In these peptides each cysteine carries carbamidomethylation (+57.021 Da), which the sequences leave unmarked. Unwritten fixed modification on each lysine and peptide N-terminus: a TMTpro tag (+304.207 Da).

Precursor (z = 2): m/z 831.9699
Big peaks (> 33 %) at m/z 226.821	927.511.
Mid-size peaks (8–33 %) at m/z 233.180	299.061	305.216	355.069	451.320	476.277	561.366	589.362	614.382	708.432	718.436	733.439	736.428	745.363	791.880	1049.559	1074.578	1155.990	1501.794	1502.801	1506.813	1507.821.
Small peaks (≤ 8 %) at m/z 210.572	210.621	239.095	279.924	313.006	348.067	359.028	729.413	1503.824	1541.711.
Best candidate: GNIFPTDYK
Confidence: 99%
Modified residues: only the fixed ones; Molecular formula: C65[13C]14H121N13[15N]4O21; Bond coverage: 6 of 8; Protein: Uncharacterized protein (Bd0937, Q6MPC1); Protein positions: 48-56; Protein's organism: Bdellovibrio bacteriovorus; Order taken from the database: G1-N2, P5-T6
Peak annotations:
- cleaved tag, 305.216
- y1, 451.320
- b2, 476.277
- a3, 561.366
- b3, 589.362
- y2, 614.382
- a4, 708.432
- y3, 729.413
- b4, 736.428
- y5, 927.511
- b7, 1049.559
- y6, 1074.578

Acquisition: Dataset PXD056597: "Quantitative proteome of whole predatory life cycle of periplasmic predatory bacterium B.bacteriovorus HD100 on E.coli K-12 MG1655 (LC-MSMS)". Taxonomy: Bdellovibrio bacteriovorus HD100. Recorded for this sample: strain: HD100 and K-12 MG1655; material: cell pellet; genotype: wild type; medium: Ca/HEPES buffer. Proteins were cut into peptides with trypsin. The instrument in this experiment was Orbitrap Fusion Lumos.